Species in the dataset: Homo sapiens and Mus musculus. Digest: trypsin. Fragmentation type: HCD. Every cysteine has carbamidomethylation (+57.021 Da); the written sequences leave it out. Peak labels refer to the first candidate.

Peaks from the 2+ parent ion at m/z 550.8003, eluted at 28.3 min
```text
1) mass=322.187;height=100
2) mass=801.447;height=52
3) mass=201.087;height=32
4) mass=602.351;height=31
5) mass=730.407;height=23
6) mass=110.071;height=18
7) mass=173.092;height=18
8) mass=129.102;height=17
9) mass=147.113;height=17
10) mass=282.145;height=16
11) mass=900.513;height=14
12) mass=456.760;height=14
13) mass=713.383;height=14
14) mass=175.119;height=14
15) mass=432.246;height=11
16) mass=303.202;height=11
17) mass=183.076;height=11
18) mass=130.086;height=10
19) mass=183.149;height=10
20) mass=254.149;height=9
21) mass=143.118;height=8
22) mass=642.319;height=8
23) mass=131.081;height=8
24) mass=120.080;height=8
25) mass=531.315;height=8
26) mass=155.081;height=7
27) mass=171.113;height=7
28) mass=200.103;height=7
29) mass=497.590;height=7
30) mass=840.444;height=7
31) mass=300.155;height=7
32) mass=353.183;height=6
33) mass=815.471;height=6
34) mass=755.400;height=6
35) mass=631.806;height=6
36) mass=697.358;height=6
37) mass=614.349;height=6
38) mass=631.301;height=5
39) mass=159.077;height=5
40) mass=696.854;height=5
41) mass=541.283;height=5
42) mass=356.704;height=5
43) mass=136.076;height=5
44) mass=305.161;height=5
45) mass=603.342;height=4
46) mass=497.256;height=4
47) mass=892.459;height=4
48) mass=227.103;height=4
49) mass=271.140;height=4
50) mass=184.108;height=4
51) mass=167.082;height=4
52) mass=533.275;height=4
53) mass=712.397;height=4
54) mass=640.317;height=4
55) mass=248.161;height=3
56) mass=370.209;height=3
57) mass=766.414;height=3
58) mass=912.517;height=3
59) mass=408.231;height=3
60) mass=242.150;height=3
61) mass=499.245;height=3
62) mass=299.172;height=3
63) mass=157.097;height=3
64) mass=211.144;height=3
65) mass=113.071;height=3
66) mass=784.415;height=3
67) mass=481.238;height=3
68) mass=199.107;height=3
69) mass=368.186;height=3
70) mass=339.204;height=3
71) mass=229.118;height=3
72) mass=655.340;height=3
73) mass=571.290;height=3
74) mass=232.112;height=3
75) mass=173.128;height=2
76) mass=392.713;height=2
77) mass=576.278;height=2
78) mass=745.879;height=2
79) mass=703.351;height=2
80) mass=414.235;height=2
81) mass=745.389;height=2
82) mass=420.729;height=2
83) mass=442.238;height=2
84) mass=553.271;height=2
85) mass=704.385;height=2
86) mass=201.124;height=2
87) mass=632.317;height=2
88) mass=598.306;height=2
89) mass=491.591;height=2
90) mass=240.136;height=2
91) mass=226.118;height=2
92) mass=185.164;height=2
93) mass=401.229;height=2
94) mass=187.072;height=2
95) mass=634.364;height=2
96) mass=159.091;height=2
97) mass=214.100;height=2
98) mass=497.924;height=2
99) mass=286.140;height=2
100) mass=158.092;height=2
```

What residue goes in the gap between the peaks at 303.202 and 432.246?
A gap of 129.044 fits glutamate (E), residue mass 129.043.

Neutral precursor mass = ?
A neutral mass of 1099.586 Da follows from (m/z − 1.00728) × 2.

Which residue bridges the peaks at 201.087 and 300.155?
The peaks are 99.068 apart, matching valine (V) with residue mass 99.068.

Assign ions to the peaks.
{"147.11": "y1+ +K", "303.20": "y3+ +GV", "432.25": "y4+ +E", "531.32": "y5+ +V", "602.35": "y6+ +A", "730.41": "y7+ +Q", "801.45": "y8+ +A", "401.23": "y8++", "900.51": "y9+ +V", "201.09": "b2+ +EA", "300.16": "b3+ +V", "499.25": "b5+ +AQ", "129.10": "y1-H2O+", "130.09": "y1-NH3+", "414.24": "y4-H2O+", "712.40": "y7-H2O+", "713.38": "y7-NH3+", "356.70": "y7-H2O++", "784.42": "y8-NH3+", "392.71": "y8-NH3++", "183.08": "b2-H2O+", "282.15": "b3-H2O+", "353.18": "b4-H2O+", "481.24": "b5-H2O+", "173.09": "a2+", "143.12": "internal AV-CO", "157.10": "internal GV", "159.08": "internal EG-CO", "171.11": "internal AV", "187.07": "internal EG", "200.10": "internal AQ", "201.12": "internal VE-CO", "229.12": "internal VE", "242.15": "internal AVA", "271.14": "internal AQA", "286.14": "internal VEG", "299.17": "internal VAQ", "370.21": "internal AVAQ"}

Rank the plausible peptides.
EAVAQAVEGVK
Match confidence: secure

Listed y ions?
y1, y3, y4, y5, y6, y7, y8 and y9.

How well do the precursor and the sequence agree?
Theoretical m/z 550.8009; mass error -1.2 ppm.

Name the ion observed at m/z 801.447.
Identity of m/z 801.447: y8+ - the last 8 residues (AQAVEGVK), charge 1+.